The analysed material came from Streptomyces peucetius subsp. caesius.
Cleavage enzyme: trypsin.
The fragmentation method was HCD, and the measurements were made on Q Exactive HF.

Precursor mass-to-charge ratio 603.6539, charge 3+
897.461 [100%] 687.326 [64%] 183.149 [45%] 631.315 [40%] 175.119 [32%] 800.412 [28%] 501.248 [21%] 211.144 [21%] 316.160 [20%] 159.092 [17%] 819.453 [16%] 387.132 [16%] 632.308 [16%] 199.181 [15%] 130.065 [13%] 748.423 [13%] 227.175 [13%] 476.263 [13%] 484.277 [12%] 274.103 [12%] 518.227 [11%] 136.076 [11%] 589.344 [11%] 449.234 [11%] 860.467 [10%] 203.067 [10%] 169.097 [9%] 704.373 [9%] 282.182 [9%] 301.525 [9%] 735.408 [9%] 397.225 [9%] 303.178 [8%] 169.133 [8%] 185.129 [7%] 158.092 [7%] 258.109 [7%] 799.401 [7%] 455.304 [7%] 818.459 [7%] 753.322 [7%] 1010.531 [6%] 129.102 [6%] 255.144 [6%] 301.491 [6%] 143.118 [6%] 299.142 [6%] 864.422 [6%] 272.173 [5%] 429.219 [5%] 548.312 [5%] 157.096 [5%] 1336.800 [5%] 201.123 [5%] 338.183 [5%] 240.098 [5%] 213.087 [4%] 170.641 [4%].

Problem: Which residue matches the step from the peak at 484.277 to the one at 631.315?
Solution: The match is methionine (M) with oxidation: gap 147.038, residue mass 147.035.

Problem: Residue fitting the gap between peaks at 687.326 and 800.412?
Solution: Observed 113.086, residue mass 113.084, matched to leucine or isoleucine (L/I).

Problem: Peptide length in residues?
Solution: Number of residues: 14.

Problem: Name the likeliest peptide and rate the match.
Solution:
1. LLEQM[+15.9949]PAIPLWYYR, probability 99%

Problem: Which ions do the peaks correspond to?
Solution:
136.076 → imm. Y
158.092 → y1-17
159.092 → imm. W
169.097 → internal-PA
175.119 → y1
183.149 → internal-IP-28
185.129 → internal-AI
199.181 → a2
211.144 → internal-IP
227.175 → b2
240.098 → internal-EQ-18
258.109 → internal-EQ
282.182 → internal-PAI
338.183 → y2
397.225 → internal-PLW
429.219 → internal-M[+15.9949]PAI
449.234 → y6^2
484.277 → b4
501.248 → y3
518.227 → internal-LEQM[+15.9949]
631.315 → b5
687.326 → y4
735.408 → b7-64
799.401 → b7
800.412 → y5
897.461 → y6

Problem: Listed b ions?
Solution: b2, b4, b5 and b7.

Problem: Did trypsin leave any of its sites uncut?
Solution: None.